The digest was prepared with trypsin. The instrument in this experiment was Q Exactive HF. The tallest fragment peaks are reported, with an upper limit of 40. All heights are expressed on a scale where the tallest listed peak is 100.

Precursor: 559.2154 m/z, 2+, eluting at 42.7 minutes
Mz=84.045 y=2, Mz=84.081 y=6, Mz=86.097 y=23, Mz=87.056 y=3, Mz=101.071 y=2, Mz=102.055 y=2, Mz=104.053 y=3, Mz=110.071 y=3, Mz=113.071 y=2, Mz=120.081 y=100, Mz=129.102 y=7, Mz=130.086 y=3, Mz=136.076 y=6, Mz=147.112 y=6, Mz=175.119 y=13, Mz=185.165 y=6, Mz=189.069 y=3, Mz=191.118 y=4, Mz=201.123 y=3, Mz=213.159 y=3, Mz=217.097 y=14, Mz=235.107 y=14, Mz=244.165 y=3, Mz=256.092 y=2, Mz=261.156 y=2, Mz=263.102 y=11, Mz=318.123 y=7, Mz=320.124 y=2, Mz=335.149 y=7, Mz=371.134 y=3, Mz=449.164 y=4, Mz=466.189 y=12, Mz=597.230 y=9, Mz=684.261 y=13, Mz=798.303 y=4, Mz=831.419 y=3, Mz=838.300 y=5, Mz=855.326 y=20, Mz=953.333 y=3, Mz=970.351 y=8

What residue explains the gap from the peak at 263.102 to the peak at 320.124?
The interval measures 57.022 and matches glycine (G), residue mass 57.021.

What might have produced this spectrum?
- FDGNSMMC(+57.02)R, probability 0.99

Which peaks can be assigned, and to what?
87.056 N immonium; 104.053 M immonium; 120.081 F immonium; 175.119 y1; 235.107 a2; 263.102 b2; 318.123 y2-NH3; 320.124 b3; 335.149 y2; 449.164 y3-NH3; 466.189 y3; 597.230 y4; 684.261 y5; 798.303 y6; 838.300 y7-NH3; 855.326 y7; 953.333 y8-NH3; 970.351 y8

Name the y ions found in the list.
y1, y2, y3, y4, y5, y6, y7 and y8.

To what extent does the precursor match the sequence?
Against the calculated m/z of 559.2148, the error is +1.1 ppm.

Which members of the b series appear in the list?
b2 and b3.